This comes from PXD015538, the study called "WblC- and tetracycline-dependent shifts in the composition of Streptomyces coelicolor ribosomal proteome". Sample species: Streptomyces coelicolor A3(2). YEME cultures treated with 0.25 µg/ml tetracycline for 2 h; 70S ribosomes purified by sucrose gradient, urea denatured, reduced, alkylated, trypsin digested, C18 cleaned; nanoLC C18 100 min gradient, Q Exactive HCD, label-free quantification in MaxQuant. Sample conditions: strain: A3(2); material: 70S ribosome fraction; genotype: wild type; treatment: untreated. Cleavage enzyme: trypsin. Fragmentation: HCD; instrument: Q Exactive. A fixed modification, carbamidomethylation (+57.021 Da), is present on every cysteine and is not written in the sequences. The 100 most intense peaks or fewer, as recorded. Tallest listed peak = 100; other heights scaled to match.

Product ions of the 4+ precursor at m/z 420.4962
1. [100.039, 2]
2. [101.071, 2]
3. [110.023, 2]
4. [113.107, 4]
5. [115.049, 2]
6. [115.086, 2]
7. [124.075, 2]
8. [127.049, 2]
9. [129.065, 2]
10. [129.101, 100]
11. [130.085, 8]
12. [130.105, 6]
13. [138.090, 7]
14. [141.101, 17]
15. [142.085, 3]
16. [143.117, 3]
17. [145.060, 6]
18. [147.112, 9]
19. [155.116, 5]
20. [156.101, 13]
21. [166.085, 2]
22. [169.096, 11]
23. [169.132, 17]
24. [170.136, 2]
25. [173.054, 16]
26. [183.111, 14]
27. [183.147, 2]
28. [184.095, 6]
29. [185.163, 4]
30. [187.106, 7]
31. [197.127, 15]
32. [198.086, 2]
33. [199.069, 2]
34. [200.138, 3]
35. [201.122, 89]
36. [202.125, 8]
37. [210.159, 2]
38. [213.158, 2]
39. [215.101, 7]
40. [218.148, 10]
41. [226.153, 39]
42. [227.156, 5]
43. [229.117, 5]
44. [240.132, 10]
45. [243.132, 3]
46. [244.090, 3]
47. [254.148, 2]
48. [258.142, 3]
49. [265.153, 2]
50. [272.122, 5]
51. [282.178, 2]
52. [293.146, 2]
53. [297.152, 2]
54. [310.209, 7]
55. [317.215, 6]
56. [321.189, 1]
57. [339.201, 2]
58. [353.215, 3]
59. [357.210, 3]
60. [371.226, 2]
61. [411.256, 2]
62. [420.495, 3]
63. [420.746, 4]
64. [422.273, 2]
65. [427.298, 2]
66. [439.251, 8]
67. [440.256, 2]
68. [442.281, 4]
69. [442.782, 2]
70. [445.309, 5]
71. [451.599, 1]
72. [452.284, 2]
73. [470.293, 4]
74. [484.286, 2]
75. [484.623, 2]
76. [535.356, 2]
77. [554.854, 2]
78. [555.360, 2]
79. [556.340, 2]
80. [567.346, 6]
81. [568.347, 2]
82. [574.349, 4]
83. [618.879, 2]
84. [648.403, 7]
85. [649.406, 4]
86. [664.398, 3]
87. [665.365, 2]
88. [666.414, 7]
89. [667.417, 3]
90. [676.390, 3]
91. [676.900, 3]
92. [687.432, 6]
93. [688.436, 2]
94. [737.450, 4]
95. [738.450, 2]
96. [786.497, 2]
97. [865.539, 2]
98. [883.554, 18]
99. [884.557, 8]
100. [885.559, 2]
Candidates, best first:
#1 DLVDGAPKPVLEKVAK [0.99]
PTMs: none | Intensity explained: 58% | Bond coverage: 12 of 15 | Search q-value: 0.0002 | From protein: Large ribosomal subunit protein bL12 (rplL, P41102) | Residues: 92-107 | Protein's organism: Streptomyces coelicolor | Observed mass: 1677.956 Da | Order not shown by the fragments: D1-L2, G5-A6, P7-K8
Labelled peaks: y1-H2O 129.101, y1-NH3 130.085, y1-H2O+i 130.105, y1 147.112, y2-H2O 200.138, a2 201.122, a2+i 202.125, y2 218.148, b2 229.117, DGA internal 244.090, VDG internal 272.122, PVL internal 310.209, y3 317.215, EKV-H2O internal 339.201, LEK-H2O internal 353.215, EKV internal 357.210, LEK internal 371.226, parent^4 420.495, parent^4+i 420.746, PKPV internal 422.273, y4-H2O 427.298, PVLE internal 439.251, PVLE internal+i 440.256, y8^2 442.281, y8^2+i 442.782, y4 445.309, VLEK internal 470.293, y14^3 484.286, y14^3+i 484.623, PKPVL internal 535.356, y10^2 554.854, y10^2+i 555.360, y5-H2O 556.340, PVLEK internal 567.346, PVLEK internal+i 568.347, y5 574.349, y12^2 618.879, PKPVLE internal 664.398, PVLEKV internal 666.414, PVLEKV internal+i 667.417, y13^2 676.390, y6 687.432, y6+i 688.436, y7 786.497, y8-H2O 865.539, y8 883.554, y8+i 884.557, y8+2i 885.559